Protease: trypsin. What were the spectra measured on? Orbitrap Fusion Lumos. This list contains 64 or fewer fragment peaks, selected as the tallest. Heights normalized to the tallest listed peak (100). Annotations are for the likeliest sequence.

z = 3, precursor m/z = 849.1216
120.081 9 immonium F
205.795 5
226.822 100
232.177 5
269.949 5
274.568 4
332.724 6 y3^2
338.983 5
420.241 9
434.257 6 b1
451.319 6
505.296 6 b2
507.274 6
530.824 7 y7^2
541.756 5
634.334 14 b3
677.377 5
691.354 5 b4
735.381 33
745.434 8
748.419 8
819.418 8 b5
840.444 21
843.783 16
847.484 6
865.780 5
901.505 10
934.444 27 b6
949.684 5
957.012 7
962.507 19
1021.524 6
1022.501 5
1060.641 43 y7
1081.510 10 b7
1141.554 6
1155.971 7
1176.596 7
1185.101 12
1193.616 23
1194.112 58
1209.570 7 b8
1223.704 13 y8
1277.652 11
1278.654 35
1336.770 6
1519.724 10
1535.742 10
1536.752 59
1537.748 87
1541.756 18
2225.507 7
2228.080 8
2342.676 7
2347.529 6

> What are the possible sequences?
[+304.2071]-EAEGQDFQLYPGELGK[+304.2071]R 0.99
Likely also present: [+304.2071]-DSGIAVDLTSAGMR (2+), giving 507.27 (b2), 677.38 (b4), 735.38 (y7), 748.42 (b5), 847.48 (b6), 962.51 (b7), 1277.65 (y13)